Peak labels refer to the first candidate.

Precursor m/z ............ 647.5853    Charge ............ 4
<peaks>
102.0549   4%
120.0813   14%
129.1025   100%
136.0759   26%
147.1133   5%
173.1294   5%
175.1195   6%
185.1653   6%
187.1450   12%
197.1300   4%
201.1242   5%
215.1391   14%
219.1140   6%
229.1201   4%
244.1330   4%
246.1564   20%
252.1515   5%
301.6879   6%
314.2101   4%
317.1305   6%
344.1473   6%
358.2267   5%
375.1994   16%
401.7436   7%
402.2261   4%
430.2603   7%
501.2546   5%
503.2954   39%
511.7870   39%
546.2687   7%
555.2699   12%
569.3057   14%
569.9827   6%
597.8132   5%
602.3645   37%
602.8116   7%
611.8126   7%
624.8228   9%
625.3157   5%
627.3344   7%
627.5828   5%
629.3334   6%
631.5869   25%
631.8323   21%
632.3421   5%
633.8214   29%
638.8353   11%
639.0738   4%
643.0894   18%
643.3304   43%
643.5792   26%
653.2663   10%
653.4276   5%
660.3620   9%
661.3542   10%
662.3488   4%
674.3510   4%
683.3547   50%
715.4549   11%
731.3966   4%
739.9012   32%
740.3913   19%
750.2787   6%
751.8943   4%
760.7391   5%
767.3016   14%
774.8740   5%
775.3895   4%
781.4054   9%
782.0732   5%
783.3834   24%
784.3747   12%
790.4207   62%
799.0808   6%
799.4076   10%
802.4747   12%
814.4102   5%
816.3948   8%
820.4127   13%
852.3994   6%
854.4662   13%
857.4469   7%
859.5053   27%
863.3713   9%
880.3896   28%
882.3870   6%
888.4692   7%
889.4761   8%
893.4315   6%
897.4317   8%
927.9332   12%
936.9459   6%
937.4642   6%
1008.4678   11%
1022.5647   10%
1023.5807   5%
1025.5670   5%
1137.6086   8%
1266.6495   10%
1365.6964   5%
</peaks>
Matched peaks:
m/z 175.1195: y1
m/z 246.1564: y2
m/z 375.1994: y3
m/z 503.2954: y4
m/z 252.1515: y4 2+
m/z 602.3645: y5
m/z 301.6879: y5 2+
m/z 715.4549: y6
m/z 358.2267: y6 2+
m/z 802.4747: y7
m/z 401.7436: y7 2+
m/z 859.5053: y8
m/z 430.2603: y8 2+
m/z 1022.5647: y9
m/z 511.7870: y9 2+
m/z 1137.6086: y10
m/z 569.3057: y10 2+
m/z 1266.6495: y11
m/z 633.8214: y11 2+
m/z 1365.6964: y12
m/z 683.3547: y12 2+
m/z 739.9012: y13 2+
m/z 790.4207: y14 2+
m/z 854.4662: y15 2+
m/z 569.9827: y15 3+
m/z 782.0732: y20 3+
m/z 820.4127: y21 3+
m/z 244.1330: b2
m/z 653.2663: b5
m/z 767.3016: b6
m/z 880.3896: b7
m/z 1008.4678: b8
m/z 555.2699: b9 2+
m/z 611.8126: b10 2+
m/z 661.3542: b11 2+
m/z 783.3834: b13 2+
m/z 893.4315: b15 2+
m/z 936.9459: b16 2+
m/z 781.4054: b20 3+
m/z 624.8228: y11-H2O 2+
m/z 625.3157: y11-NH3 2+
m/z 674.3510: y12-H2O 2+
m/z 731.3966: y13-NH3 2+
m/z 750.2787: b6-NH3
m/z 816.3948: b7-CH4SO
m/z 863.3713: b7-NH3
m/z 546.2687: b9-H2O 2+
m/z 602.8116: b10-H2O 2+
m/z 774.8740: b13-NH3 2+
m/z 927.9332: b16-H2O 2+
m/z 852.3994: a7
m/z 631.5869: parent-CH4SO 4+
m/z 643.0894: parent-H2O 4+
m/z 643.3304: parent-NH3 4+
m/z 173.1294: int. SL-CO
m/z 187.1450: int. TL-CO
m/z 197.1300: int. TL-H2O
m/z 201.1242: int. SL
m/z 215.1391: int. TL
m/z 229.1201: int. VE
m/z 314.2101: int. TLV
m/z 344.1473: int. VED
m/z 102.0549: Imm-E
m/z 120.0813: Imm-F
m/z 136.0759: Imm-Y
m/z 631.8323: parent-CH4SO 4+ isotope
m/z 643.5792: parent-NH3 4+ isotope
Peptide call: KDM(ox)FDNLKTLVEDYGSLVKEAR, probability 0.99
Modifications: oxidation on M3
Precursor mass error: +4.7 ppm
Explained intensity: 75%
Protein: Conserved hypothetical archaeal protein (MMP1646, Q6LWR1)
Species: Methanococcus maripaludis
Order taken from the database: M3-D5

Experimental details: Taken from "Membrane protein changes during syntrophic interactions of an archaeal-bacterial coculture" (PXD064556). Species in the dataset: Nitratidesulfovibrio vulgaris str. Hildenborough and Methanococcus maripaludis S2. Sample conditions: treatment: monoculture; material: whole cells; medium: CCMA medium, anaerobic, 37 °C; time: stationary phase. The proteins had been digested by trypsin. Instrument: Orbitrap Exploris 480; fragmentation: HCD.